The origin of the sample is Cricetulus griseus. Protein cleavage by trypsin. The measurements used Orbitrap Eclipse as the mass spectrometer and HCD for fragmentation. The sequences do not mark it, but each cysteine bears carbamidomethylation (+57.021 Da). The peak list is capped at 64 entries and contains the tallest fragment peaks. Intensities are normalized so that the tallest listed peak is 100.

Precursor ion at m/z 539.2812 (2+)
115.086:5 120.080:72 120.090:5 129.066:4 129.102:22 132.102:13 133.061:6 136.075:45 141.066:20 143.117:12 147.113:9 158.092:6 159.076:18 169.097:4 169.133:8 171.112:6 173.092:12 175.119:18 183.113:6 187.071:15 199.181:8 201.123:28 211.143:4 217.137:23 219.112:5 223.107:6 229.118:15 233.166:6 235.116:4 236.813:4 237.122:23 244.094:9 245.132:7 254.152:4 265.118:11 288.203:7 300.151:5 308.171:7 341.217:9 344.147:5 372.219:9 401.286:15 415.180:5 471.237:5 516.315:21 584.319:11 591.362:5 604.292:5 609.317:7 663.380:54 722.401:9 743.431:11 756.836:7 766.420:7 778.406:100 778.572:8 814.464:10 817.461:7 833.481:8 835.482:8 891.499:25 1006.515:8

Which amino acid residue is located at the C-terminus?
Arginine, R.

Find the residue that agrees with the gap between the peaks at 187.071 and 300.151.
That is a gap of 113.080, so it matches leucine or isoleucine (L/I) (residue mass 113.084).

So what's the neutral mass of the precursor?
Computed: 1076.548 Da. Method: (m/z − 1.00728) × 2.

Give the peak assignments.
* 175.119 = y1 +R
* 288.203 = y2 +I
* 401.286 = y3 +I
* 516.315 = y4 +D
* 663.380 = y5 +F
* 778.406 = y6 +D
* 891.499 = y7 +I
* 1006.515 = y8 +D
* 187.071 = b2 +AD
* 300.151 = b3 +I
* 415.180 = b4 +D
* 158.092 = y1-NH3
* 159.076 = a2
* 201.123 = int DI-CO
* 229.118 = int DI
* 120.080 = imm. F

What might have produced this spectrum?
ADIDFDIIR
Conf.: 99%
Other possibilities: none

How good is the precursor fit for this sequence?
Theory gives m/z 539.2824; the error is then -2.2 ppm.

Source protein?
Filamin, alpha (Flna, A0A8C2LZW1), residues 820 to 828; number of other genes with the same peptide: 2.